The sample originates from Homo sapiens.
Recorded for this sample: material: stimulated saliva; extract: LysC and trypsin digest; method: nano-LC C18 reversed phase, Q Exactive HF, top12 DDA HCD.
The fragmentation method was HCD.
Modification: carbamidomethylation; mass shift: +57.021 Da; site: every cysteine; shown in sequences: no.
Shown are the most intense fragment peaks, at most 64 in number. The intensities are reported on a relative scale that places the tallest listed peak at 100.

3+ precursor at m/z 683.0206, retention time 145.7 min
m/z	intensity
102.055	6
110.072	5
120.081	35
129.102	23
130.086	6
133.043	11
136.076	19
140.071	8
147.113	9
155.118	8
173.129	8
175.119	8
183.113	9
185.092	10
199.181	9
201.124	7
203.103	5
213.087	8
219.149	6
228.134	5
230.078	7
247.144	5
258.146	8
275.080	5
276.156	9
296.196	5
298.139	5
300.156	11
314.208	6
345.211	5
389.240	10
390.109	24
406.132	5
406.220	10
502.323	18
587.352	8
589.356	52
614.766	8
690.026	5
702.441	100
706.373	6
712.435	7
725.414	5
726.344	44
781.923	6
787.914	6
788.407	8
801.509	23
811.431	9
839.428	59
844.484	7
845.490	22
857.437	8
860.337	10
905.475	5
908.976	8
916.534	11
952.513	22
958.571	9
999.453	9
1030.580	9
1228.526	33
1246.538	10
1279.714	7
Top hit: ETELRDICNDVLSLLEK [99%]
Formula: C86H147N23O32S | Precursor error: +4.7 ppm | Explained intensity: 66% | Cleavages seen: 12 of 16 | Protein: 14-3-3 protein zeta/delta (YWHAZ, P63104) | Location: 87-103 | Species: Homo sapiens
Explained peaks:
102.055	6	a1+
110.072	5	n/a
120.081	35	n/a
129.102	23	y1-H2O+
130.086	6	y1-NH3+
133.043	11	Imm-C(cam)
136.076	19	n/a
140.071	8	n/a
147.113	9	y1+
155.118	8	n/a
173.129	8	LS-CO internal
175.119	8	n/a
183.113	9	LS-H2O internal
185.092	10	n/a
199.181	9	n/a
201.124	7	LS internal
203.103	5	a2+
213.087	8	b2-H2O+
219.149	6	n/a
228.134	5	n/a
230.078	7	ND internal
247.144	5	n/a
258.146	8	y2-H2O+
275.080	5	CN internal
276.156	9	y2+
296.196	5	LSL-H2O internal
298.139	5	n/a
300.156	11	n/a
314.208	6	LSL internal
345.211	5	n/a
389.240	10	y3+
390.109	24	CND internal
406.132	5	n/a
406.220	10	n/a
502.323	18	y4+
587.352	8	n/a
589.356	52	y5+
614.766	8	b10-H2O++
690.026	5	n/a
702.441	100	y6+
706.373	6	n/a
712.435	7	n/a
725.414	5	n/a
726.344	44	b6-H2O+
781.923	6	n/a
787.914	6	y13++
788.407	8	n/a
801.509	23	y7+
811.431	9	n/a
839.428	59	b7-H2O+
844.484	7	n/a
845.490	22	n/a
857.437	8	b7+
860.337	10	n/a
905.475	5	n/a
908.976	8	y15++
916.534	11	y8+
952.513	22	n/a
958.571	9	n/a
999.453	9	b8-H2O+
1030.580	9	y9+
1228.526	33	b10-H2O+
1246.538	10	b10+
1279.714	7	n/a